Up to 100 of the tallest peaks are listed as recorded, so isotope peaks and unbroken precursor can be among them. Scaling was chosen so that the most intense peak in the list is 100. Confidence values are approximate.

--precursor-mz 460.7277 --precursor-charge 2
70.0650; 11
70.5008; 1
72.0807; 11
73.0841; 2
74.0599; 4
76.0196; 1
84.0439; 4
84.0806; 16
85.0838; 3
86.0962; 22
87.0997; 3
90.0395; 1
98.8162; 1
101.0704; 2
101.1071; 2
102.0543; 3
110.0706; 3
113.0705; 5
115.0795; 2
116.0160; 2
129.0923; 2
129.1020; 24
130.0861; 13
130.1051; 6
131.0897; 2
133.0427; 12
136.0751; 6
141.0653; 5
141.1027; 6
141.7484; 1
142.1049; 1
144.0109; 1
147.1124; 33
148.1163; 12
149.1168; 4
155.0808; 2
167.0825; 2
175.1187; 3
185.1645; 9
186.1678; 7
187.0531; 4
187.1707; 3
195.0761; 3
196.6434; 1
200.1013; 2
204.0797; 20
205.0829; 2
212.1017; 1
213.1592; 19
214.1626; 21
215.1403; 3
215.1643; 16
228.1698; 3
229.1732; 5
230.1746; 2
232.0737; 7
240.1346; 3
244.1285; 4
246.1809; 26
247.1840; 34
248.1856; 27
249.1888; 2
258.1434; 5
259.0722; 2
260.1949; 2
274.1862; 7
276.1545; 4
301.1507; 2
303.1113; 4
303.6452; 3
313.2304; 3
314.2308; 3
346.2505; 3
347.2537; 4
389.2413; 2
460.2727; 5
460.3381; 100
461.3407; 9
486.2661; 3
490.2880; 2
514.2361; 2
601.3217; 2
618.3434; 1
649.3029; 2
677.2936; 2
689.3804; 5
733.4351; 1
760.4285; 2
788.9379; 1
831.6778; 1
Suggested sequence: C[+57.0215]AAQTLEK - very high
Mods: carbamidomethylation on C1
Chemical formula: C37H65N11O14S
Monoisotopic mass: 919.4433 Da
Precursor error: -2.7 ppm
Explained intensity: 32%
Backbone bonds with an ion: 6 of 7
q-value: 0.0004
Protein: Zinc finger CCCH domain-containing protein 11A (ZC3H11A, O75152)
Position in protein: 636-643
Measured neutral mass: 919.441 Da
Fragment matches: T immonium at 74.0599 | E-H2O immonium at 84.0439 | K-NH3 immonium at 84.0806 | K-NH3 immonium M+1 at 85.0838 | L/I immonium at 86.0962 | L/I immonium M+1 at 87.0997 | Q immonium at 101.0704 | K immonium at 101.1071 | E immonium at 102.0543 | y1-H2O at 129.1020 | y1-NH3 at 130.0861 | y1-H2O M+1 at 130.1051 | y1-NH3 M+1 at 131.0897 | a1 at 133.0427 | y1 at 147.1124 | a2 at 204.0797 | a2 M+1 at 205.0829 | b2 at 232.0737 | y2-H2O at 258.1434 | y2 at 276.1545 | int. AQT at 301.1507 | b3 at 303.1113 | y3 at 389.2413 | y4 at 490.2880 | y5-NH3 at 601.3217 | y5 at 618.3434 | y6 at 689.3804

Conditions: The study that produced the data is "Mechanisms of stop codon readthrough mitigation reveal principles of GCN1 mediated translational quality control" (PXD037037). Species listed for the study: Caenorhabditis elegans and Homo sapiens. The peptides come from proteins digested with trypsin. Data were collected with HCD fragmentation on Q Exactive HF.